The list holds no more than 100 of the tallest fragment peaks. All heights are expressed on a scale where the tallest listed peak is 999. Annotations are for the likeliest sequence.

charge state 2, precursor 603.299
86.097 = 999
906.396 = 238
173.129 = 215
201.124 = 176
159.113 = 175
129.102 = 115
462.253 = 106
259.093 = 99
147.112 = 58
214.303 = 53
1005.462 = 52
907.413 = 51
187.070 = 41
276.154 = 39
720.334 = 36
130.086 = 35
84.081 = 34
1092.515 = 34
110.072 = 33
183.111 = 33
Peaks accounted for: {"y1 +K": 147.11, "y2 +E": 276.15, "y4 +SV": 462.25, "y6 +EE": 720.33, "y8 +GE": 906.40, "y9 +V": 1005.46, "y10 +S": 1092.52, "b2 +IS": 201.12, "y1-H2O": 129.10, "y1-NH3": 130.09, "b2-H2O": 183.11, "a2": 173.13, "int(GE)": 187.07, "int(EE)": 259.09, "imm(K-NH3)": 84.08, "imm(L/I)": 86.10}
Assignment: ISVGEEESVEK 0.99
PTMs: none; Chemical formula: C50H84N12O22; Matched intensity: 88%; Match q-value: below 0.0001; Neutral mass: 1204.583 Da; Stretches of unproven order: G4-E5, S8-V9

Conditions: Origin (species): Microbacterium sp. LEw-1055. Shotgun proteomics of the bacterium Microbacterium lemovicicum Viu22 exposed to 10 µM uranyl nitrate versus an untreated control, sampled at 30 min, 4 h and 24 h. Proteins were identified against a database derived from the strain's complete genome. Recorded for this sample: strain: Viu22. Digest: trypsin. Instrument = Q Exactive HF.